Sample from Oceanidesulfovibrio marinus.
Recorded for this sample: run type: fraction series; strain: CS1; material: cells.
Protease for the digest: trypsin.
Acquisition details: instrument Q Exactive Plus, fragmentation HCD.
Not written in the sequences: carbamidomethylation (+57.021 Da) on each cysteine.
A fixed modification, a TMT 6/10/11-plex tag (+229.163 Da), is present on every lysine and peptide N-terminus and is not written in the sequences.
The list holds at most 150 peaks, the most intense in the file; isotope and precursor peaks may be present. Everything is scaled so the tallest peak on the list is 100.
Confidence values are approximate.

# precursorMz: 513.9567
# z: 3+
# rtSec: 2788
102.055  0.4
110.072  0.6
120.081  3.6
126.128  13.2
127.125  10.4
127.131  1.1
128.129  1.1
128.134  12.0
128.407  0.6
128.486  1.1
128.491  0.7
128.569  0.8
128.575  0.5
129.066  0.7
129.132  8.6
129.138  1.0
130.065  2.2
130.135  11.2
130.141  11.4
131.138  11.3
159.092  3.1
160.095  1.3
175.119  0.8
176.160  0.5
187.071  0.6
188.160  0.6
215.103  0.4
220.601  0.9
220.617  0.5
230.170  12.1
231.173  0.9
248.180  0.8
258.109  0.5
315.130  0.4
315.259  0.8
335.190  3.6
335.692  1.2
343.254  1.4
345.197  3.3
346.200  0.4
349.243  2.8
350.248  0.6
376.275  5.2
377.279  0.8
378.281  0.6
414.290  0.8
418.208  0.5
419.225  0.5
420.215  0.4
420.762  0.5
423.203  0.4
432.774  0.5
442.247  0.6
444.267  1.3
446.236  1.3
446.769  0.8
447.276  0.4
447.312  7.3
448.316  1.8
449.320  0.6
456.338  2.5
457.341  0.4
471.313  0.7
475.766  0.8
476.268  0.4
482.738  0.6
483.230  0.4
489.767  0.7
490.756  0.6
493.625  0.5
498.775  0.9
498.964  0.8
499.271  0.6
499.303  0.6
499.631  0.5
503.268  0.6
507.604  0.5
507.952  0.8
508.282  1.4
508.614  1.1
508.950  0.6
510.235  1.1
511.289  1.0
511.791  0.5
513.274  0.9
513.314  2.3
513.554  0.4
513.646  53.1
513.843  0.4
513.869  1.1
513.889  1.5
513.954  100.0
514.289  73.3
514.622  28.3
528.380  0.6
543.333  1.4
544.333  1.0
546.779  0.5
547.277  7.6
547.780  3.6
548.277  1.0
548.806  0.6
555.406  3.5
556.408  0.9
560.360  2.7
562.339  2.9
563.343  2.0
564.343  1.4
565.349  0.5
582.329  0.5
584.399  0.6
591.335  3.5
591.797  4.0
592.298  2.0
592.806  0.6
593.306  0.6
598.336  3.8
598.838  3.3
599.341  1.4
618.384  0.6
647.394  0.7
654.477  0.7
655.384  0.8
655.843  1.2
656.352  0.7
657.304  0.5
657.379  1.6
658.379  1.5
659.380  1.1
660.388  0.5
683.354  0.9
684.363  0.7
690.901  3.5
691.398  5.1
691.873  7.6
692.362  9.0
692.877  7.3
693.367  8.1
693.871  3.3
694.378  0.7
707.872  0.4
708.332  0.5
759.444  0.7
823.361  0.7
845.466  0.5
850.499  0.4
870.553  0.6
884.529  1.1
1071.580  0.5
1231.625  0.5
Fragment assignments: prec(3+) (513.954); prec(3+) 13C (514.289); prec(3+) 13C2 (514.622); tag reporter (126.128); intact tag (230.170); tag reporter (128.134); tag reporter (130.141); tag reporter (131.138); tag reporter (130.135); tag reporter (127.125); tag reporter (129.132); y2 (447.312); y1 (376.275); y8(2+) (598.336); b1 (345.197); y8(2+) 13C (598.838); Imm-W (159.092); y2 13C (448.316); b4 (657.379); y8(2+) 13C2 (599.341); prec-17(3+) (508.282); b3 (543.333); b2 (444.267); tag reporter (128.129); tag reporter (127.131); prec-17(3+) 13C (508.614); tag reporter (129.138); b3 13C (544.333); intact tag 13C (231.173); y1 13C (377.279); prec-18(3+) (507.952); prec-17(3+) 13C2 (508.950); y6-17(2+) (490.756); y5(2+) (442.247); y7(2+) (548.806); y2 13C2 (449.320); b1 13C (346.200)
Suggested sequence: DVVNWLDAK plus a sodium ion in place of a proton (+21.982 Da), site not determined
Confidence: 0.90
Next best: n/a